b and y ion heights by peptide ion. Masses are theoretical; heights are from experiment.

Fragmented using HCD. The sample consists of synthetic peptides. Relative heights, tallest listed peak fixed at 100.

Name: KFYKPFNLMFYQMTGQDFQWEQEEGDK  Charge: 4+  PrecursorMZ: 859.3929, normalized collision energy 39
147.113	47	y1
262.140	22	y2
276.171	15	b2
319.161	100	y3
439.234	30	b3
448.204	72	y4
519.792	4	b8^2
567.329	37	b4
577.246	58	y5
585.312	14	b9^2
658.847	18	b10^2
705.305	45	y6
740.378	8	b11^2
804.408	12	b12^2
811.450	5	b6
834.348	63	y7
869.928	4	b13^2
925.493	10	b7
1020.427	68	y8
1038.577	11	b8
1070.505	3	b17^2
1148.485	11	y9
1169.618	18	b9
1295.554	10	y10
1316.686	15	b10
1410.581	8	y11
1479.749	11	b11
1607.808	4	b12

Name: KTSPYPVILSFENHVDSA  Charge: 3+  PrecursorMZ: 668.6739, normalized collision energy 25
177.087	47	y2
337.679	42	b6^2
387.213	20	b7^2
443.755	32	b8^2
459.701	8	y8^2
500.297	22	b9^2
543.813	16	b10^2
559.759	26	y10^2
577.298	43	b5
642.284	14	y6
771.327	28	y7
773.419	100	b7
807.420	26	b14^2
856.954	26	b15^2
886.503	87	b8
914.467	74	b16^2
918.395	35	y8
957.983	14	b17^2
999.587	27	b9
1005.427	79	y9
1118.511	32	y10

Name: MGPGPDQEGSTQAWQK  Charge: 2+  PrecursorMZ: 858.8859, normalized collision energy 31
147.113	7	y1
189.069	3	b2
275.171	12	y2
286.122	5	b3
343.143	5	b4
440.196	1	b5
461.251	17	y3
532.288	13	y4
555.223	3	b6
581.778	1	y10^2
660.346	4	y5
683.282	2	b7
687.818	15	y12^2
716.329	5	y13^2
761.394	6	y6
764.855	100	y14^2
793.366	25	y15^2
812.324	3	b8
848.426	5	y7
869.346	2	b9
905.448	24	y8
956.378	1	b10
1034.490	14	y9
1057.426	1	b11
1162.549	9	y10
1185.484	1	b12
1256.521	3	b13
1277.576	3	y11
1374.628	9	y12
1431.650	7	y13
1442.600	1	b14
1528.703	1	y14
1585.724	1	y15

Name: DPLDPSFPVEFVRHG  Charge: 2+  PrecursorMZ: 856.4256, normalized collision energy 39
213.087	53	b2
326.171	91	b3
369.199	7	y3
441.198	44	b4
468.268	11	y4
470.754	9	y8^2
615.336	26	y5
744.379	18	y6
843.447	14	y7
940.500	100	y8
1087.568	16	y9
1174.600	18	y10
1271.653	87	y11
1386.680	5	y12